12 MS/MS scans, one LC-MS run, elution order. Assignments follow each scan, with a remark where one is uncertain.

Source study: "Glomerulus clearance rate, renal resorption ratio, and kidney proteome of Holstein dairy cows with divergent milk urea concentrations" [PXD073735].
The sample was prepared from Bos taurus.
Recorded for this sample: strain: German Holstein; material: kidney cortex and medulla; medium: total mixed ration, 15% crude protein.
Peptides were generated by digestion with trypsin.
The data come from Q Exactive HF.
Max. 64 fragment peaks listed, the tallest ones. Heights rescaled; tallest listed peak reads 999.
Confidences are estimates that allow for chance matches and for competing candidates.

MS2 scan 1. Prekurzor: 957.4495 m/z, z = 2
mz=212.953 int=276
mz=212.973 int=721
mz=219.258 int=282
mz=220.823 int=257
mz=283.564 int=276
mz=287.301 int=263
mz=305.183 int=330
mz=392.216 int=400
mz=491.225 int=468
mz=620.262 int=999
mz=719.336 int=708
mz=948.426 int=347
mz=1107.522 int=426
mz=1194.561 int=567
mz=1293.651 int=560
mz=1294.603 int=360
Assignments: none
Plausible peptides: unassigned

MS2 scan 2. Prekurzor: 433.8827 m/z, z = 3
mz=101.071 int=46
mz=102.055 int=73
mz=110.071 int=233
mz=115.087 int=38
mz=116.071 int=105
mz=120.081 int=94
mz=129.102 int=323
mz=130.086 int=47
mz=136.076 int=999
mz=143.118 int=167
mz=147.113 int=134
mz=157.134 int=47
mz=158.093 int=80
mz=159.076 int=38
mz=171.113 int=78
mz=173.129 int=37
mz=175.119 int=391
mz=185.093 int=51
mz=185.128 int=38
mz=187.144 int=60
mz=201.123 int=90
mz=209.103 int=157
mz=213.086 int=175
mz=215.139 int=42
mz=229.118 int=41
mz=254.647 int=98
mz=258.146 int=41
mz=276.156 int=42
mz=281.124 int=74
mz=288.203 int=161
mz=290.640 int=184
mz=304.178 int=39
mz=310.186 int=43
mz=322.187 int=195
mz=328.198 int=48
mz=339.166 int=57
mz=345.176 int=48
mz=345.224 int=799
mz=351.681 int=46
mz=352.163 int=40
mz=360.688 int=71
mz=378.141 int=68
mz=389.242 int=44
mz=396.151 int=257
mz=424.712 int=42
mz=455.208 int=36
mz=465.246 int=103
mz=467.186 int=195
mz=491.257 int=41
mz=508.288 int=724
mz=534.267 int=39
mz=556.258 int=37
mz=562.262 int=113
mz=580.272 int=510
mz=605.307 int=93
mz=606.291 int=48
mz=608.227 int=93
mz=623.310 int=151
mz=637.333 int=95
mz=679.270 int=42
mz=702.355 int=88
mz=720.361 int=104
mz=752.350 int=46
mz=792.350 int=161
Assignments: imm(H) (110.07); imm(Y) (136.08); GL-CO internal (143.12); a2 (157.13); y1-NH3 (158.09); GL internal (171.11); y1 (175.12); DP-CO internal (185.09); b2 (185.13); AH internal (209.10); DP internal (213.09); y4++ (254.65); HE[Methyl] internal (281.12); y2 (288.20); b5++ (290.64); b3-H2O (304.18); b3 (322.19); y3-NH3 (328.20); b6++ (339.17); y3 (345.22); y6-H2O++ (351.68); AHE[Methyl] internal (352.16); y6++ (360.69); HE[Methyl]D-H2O internal (378.14); HE[Methyl]D internal (396.15); b4 (465.25); AHE[Methyl]D internal (467.19); y4-NH3 (491.26); y4 (508.29); b5-H2O (562.26); b5 (580.27); y5-H2O (605.31); y5-NH3 (606.29); y5 (623.31); y6-H2O (702.36); y6 (720.36); b7 (792.35)
Plausible peptides: {"LAHE[Methyl]DPDYGLR": "90%"}
Modified residues: methylation on E4 | Share of listed intensity explained: 79% | Taxon: Bos taurus | Residues whose order the peaks leave open: L1-A2

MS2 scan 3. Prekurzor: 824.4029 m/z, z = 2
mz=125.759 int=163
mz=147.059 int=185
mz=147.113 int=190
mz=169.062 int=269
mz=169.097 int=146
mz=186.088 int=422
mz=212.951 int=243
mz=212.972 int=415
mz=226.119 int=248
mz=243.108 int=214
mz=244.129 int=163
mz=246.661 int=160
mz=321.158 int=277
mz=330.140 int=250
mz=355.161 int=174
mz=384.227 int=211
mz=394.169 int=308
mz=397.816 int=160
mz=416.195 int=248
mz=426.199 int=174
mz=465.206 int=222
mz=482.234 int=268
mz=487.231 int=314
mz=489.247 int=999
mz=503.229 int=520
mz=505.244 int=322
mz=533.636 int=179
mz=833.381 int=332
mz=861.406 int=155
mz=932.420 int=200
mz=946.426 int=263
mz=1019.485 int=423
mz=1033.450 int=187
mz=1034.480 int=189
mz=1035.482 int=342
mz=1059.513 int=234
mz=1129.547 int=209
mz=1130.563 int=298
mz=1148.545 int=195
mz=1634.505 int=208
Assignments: none
Plausible peptides: no peptide assigned

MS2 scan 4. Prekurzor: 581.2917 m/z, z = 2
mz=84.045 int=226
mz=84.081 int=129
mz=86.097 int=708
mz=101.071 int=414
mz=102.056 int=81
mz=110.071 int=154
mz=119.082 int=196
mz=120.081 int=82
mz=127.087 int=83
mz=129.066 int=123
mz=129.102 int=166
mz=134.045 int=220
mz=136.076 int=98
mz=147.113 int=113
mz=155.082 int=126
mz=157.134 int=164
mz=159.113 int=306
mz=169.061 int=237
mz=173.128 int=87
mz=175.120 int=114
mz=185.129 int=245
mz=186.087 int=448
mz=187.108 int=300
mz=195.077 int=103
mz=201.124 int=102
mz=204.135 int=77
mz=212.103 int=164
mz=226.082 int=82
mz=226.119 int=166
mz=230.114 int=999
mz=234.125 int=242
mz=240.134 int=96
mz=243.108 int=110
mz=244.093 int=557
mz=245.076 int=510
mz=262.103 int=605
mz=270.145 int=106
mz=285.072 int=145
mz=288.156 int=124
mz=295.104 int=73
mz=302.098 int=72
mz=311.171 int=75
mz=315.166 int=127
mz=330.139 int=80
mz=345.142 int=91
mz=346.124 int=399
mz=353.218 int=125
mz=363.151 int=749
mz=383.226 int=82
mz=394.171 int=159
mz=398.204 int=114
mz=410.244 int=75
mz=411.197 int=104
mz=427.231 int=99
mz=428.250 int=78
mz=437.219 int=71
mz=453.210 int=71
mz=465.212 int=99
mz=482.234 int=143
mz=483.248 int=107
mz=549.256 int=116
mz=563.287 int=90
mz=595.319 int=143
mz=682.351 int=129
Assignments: imm(Q-NH3) (84.05); imm(L/I) (86.10); imm(Q) (101.07); y1 (134.05); AL-CO internal (157.13); SV-CO internal (159.11); b2-NH3 (169.06); LS-CO internal (173.13); AL internal (185.13); b2 (186.09); SV internal (187.11); LS internal (201.12); TQ-H2O internal (212.10); b3-NH3 (226.08); TQ internal (230.11); b3 (243.11); y2-H2O (244.09); y2-NH3 (245.08); y2 (262.10); SVT-H2O internal (270.15); SVT internal (288.16); GSVA internal (315.17); b4 (330.14); y3-H2O (345.14); y3-NH3 (346.12); y3 (363.15); b5-H2O (411.20); b6-H2O (482.23); y5 (549.26); b7-H2O (595.32); b8-H2O (682.35)
Plausible peptides: {"GQGSVALSVTQD": "99%"}
Modified residues: none | Share of listed intensity explained: 70% | Taxon: Bos taurus | Residues whose order the peaks leave open: G1-Q2, V5-L7, S8-V9

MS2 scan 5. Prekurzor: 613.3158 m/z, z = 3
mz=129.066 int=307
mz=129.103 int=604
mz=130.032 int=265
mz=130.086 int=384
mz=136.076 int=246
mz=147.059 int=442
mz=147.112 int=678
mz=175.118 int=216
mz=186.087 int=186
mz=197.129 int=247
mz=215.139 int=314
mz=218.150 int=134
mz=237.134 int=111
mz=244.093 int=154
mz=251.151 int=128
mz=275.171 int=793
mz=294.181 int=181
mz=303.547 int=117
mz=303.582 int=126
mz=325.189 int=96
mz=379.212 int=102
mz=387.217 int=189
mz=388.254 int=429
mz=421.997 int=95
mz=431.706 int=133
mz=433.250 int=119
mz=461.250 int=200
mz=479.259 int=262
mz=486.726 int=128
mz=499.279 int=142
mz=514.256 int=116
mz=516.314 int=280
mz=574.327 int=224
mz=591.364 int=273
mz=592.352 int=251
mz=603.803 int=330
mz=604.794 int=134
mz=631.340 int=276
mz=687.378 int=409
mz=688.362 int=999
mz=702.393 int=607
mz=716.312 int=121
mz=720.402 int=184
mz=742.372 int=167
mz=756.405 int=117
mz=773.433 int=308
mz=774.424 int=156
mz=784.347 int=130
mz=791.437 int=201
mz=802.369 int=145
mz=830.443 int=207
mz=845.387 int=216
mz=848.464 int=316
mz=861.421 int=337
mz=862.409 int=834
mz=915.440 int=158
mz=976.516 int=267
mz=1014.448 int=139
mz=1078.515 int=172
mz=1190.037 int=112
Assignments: AG internal (129.07); y1-H2O (129.10); y1-NH3 (130.09); y1 (147.11); GQ internal (186.09); a2 (215.14); y2 (218.15); VH internal (237.13); N[Deamidated]Q internal (244.09); HL internal (251.15); y3 (275.17); b7-H2O++ (387.22); y4 (388.25); y8++ (431.71); b4-H2O (461.25); b4 (479.26); y5-NH3 (499.28); y5 (516.31); b5-H2O (574.33); b5 (592.35); y6 (631.34); y7 (688.36); b6-H2O (702.39); b6 (720.40); b7-H2O (773.43); b7-NH3 (774.42); b7 (791.44); b15-NH3++ (802.37); b8-H2O (830.44); y8-NH3 (845.39); b8 (848.46); y8 (862.41); b9 (976.52)
Plausible peptides: {"EIVHLQAGQC[Propionamide]GN[Deamidated]QIGAK": "50%", "EIVHIQAGQC[Propionamide]GN[Deamidated]QIGAK": "50%"}

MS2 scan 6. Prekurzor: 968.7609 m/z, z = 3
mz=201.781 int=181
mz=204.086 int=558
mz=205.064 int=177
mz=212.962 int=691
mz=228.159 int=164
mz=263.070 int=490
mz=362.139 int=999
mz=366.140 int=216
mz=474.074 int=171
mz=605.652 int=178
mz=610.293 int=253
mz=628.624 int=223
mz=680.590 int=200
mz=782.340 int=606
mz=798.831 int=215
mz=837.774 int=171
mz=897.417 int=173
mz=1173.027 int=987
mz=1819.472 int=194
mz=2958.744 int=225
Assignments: b2 (263.07); b3 (362.14); y5 (610.29); y7 (782.34); y13++ (798.83); y20++ (1173.03)
Plausible peptides: {"M[Oxidation]DVPVPPEQTPVPQDC[Propionamide]YHGN[Deamidated]GQSYR with an M+2 precursor": "65%", "something unlisted": "35%"}

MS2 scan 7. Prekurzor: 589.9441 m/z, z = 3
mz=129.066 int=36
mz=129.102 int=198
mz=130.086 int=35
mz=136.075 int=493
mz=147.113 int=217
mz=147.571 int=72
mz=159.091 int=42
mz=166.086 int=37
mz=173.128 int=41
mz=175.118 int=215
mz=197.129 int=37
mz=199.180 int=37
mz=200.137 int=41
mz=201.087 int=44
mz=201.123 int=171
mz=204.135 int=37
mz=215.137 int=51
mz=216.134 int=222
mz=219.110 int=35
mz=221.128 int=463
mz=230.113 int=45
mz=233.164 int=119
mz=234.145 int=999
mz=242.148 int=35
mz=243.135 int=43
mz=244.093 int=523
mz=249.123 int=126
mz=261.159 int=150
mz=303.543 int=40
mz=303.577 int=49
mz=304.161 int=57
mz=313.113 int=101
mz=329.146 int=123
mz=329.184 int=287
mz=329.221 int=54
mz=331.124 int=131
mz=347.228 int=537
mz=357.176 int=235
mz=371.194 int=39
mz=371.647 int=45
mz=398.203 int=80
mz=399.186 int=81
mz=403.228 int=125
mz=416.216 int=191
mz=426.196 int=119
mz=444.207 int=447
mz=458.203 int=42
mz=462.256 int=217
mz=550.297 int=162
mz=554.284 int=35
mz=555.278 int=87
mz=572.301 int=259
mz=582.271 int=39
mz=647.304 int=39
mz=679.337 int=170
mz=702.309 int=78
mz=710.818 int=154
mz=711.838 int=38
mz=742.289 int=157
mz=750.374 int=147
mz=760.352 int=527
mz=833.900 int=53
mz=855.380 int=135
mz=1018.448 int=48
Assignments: imm(Y) (136.08); y1 (175.12); a2 (221.13); b2 (249.12); y2 (304.16); VQE internal (357.18); y3 (403.23); y4 (550.30); y9++ (582.27); y5 (679.34); y11-NH3++ (702.31); y11++ (710.82); y6 (750.37); y12++ (760.35); b7 (855.38); b8 (1018.45)
Plausible peptides: {"TFVQEDIYAEFVER and a sodium ion in place of a proton (+21.982 Da), position not fixed by the fragments": "90%"}
Taxon: Bos taurus

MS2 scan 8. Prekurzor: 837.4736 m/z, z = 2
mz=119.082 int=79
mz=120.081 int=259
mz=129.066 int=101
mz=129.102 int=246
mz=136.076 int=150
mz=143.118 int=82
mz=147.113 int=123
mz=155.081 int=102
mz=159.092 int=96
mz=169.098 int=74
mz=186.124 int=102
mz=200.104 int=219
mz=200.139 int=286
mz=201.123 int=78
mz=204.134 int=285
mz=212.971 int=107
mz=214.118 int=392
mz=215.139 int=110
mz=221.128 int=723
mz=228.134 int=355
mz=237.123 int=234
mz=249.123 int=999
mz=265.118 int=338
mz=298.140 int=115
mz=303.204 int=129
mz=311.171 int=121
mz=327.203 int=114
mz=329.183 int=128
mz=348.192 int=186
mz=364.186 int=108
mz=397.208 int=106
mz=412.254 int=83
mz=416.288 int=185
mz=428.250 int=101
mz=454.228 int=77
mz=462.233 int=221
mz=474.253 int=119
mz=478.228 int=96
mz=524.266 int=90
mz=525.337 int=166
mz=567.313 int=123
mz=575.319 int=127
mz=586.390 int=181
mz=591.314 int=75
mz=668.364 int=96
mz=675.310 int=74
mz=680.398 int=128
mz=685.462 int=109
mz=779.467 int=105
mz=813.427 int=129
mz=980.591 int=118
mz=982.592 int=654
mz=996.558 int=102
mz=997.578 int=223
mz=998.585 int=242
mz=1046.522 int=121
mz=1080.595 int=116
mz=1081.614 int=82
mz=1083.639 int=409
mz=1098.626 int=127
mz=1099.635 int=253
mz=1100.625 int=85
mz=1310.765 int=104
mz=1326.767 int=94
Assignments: imm(F) (120.08); y1-H2O (129.10); y1 (147.11); y2-H2O (186.12); y2 (204.13); a2 (221.13); b2 (249.12); y3 (303.20); NIT-H2O internal (311.17); VNI internal (327.20); NIT internal (329.18); b3 (348.19); y4 (416.29); VNIT internal (428.25); b4 (462.23); b5 (575.32); y6 (586.39); y7 (685.46); y10 (998.59); y11-H2O (1081.61); y11 (1099.64); y13 (1326.77)
Plausible peptides: {"TFVNITP[Oxidation]AEVGILVGK": "60%", "something unlisted": "40%"}

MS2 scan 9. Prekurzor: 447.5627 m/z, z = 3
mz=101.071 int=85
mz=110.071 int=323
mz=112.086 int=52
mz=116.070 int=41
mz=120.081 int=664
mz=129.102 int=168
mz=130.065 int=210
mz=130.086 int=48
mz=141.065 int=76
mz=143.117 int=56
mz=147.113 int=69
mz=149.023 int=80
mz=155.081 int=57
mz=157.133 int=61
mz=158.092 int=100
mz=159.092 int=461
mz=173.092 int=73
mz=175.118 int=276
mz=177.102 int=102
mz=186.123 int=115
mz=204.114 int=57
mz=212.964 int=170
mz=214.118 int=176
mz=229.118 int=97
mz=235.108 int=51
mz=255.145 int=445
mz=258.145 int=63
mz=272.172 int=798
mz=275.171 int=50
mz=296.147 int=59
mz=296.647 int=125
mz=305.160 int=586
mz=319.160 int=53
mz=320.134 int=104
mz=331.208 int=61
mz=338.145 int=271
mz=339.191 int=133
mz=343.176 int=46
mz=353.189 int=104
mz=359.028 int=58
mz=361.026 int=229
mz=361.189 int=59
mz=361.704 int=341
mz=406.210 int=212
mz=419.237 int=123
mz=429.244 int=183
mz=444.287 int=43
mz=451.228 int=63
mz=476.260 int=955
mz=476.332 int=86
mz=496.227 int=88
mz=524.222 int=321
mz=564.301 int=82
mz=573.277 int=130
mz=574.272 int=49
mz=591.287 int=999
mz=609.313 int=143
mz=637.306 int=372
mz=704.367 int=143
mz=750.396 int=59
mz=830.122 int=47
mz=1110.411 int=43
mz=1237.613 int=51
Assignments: imm(H) (110.07); imm(R-NH3) (112.09); imm(F) (120.08); y1-NH3 (158.09); imm(W) (159.09); a2 (173.09); y1 (175.12); LD internal (229.12); y2-NH3 (255.15); y2 (272.17); y5++ (296.15); b5++ (319.16); b3-H2O (320.13); b3 (338.15); y3 (419.24); y4 (476.26); a4 (496.23); b4 (524.22); y5-H2O (573.28); y5 (591.29); a5 (609.31); b5 (637.31); y6 (704.37); b6 (750.40)
Plausible peptides: {"GE[Methyl]HWLLDGFPR": "85%", "something unlisted": "15%"}
Modified residues: methylation on E2 | Share of listed intensity explained: 62% | Taxon: Bos taurus | Residues whose order the peaks leave open: G1-H3

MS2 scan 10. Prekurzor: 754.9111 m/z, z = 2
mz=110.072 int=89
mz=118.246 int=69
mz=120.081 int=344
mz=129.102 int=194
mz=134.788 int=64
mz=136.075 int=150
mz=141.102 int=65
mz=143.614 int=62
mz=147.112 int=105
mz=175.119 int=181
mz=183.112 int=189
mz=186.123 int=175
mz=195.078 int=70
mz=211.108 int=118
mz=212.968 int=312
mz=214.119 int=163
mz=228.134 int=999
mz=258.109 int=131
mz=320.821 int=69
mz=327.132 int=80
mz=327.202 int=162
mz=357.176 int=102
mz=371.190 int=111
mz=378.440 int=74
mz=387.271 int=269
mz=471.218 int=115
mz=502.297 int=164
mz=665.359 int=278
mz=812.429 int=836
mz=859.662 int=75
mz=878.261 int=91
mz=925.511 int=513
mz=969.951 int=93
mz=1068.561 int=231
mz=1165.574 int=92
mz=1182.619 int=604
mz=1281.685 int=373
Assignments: imm(F) (120.08); imm(Y) (136.08); y1 (175.12); NV-CO internal (186.12); b2-NH3 (211.11); NV internal (214.12); b2 (228.13); NE[Methyl] internal (258.11); b3 (327.20); VNE[Methyl] internal (357.18); NE[Methyl]I internal (371.19); y3 (387.27); NVNE[Methyl] internal (471.22); y4 (502.30); y5 (665.36); y6 (812.43); y7 (925.51); y9 (1182.62); y10 (1281.69)
Plausible peptides: {"INVNE[Methyl]IFYDLVR": "90%"}
Modified residues: methylation on E5 | Share of listed intensity explained: 74% | Residues whose order the peaks leave open: I1-N2, N4-E5, L10-V11

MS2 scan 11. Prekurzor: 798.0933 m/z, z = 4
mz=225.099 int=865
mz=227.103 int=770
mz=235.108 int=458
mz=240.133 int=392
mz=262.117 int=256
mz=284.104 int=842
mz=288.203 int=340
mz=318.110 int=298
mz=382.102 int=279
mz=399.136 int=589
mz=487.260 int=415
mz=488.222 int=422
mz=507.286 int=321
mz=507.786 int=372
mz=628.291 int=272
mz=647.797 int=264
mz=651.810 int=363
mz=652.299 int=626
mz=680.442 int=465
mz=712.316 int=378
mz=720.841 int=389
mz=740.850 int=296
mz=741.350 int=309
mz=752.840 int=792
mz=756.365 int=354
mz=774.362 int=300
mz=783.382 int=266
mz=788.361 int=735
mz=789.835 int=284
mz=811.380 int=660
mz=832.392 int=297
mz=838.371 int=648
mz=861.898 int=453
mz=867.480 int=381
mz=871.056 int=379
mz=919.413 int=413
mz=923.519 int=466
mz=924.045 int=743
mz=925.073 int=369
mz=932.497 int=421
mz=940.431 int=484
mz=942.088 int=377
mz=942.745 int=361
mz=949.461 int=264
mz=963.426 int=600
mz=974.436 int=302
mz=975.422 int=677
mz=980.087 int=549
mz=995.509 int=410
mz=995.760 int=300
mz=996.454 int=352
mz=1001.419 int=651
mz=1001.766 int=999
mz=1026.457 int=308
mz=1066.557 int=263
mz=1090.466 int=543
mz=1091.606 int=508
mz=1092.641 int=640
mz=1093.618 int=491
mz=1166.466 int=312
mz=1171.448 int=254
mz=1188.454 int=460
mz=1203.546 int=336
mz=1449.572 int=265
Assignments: b2-NH3 (284.10); b3-NH3 (399.14); y7++ (488.22); y10++ (651.81); y5 (652.30); y12-CH4SO++ (720.84); y12++ (752.84); y13-CH4SO++ (756.37); y13++ (788.36); y6 (838.37); y14++ (861.90); y21+++ (871.06); y15++ (919.41); y7 (975.42); y24+++ (1001.77); y8 (1090.47); b9-NH3 (1188.45); y9 (1203.55); b11-H2O (1449.57)
Plausible peptides: {"WNDYDRPEEFN[Deamidated]FASDVLDHWTQM[Oxidation]EK": "40%", "something unlisted": "60%"}

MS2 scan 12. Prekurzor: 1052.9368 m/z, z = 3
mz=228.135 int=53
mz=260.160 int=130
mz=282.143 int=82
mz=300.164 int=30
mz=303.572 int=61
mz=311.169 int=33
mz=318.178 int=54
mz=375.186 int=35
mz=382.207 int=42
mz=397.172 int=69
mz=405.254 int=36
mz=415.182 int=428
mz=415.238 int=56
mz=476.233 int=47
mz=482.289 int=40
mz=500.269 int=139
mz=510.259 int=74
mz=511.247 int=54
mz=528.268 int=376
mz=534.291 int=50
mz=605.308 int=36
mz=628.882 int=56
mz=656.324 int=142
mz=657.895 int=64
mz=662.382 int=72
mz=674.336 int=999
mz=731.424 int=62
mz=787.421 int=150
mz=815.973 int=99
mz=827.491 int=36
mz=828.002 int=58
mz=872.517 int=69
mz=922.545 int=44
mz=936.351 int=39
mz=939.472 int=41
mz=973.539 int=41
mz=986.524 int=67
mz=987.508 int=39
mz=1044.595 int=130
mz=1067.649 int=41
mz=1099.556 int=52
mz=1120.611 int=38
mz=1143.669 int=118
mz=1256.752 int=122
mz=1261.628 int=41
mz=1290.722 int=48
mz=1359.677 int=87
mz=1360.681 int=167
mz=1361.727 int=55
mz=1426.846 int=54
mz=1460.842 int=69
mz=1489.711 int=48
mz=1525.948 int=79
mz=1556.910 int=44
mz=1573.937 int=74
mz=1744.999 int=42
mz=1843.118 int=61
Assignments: y2 (260.16); b3 (318.18); y3 (375.19); PTTD internal (415.18); b4 (415.24); y4 (476.23); PTTDL internal (528.27); PPPLE internal (534.29); y6-H2O (656.32); PPPLEK internal (662.38); y6 (674.34); y7 (787.42); b16++ (815.97); b17++ (872.52); y10 (986.52); b12 (1290.72); b14 (1460.84); b15-NH3 (1556.91); b15 (1573.94); b18 (1843.12)
Plausible peptides: {"GIFPPPLEKPTLAVIGLVQSLGAAIPTTDLQ": "90%"}
Modified residues: none | Share of listed intensity explained: 57% | Taxon: Bos taurus | Residues whose order the peaks leave open: G1-F3, P5-L12, A13-V14, Q19-L21, G22-A24, P26-T27, L30-Q31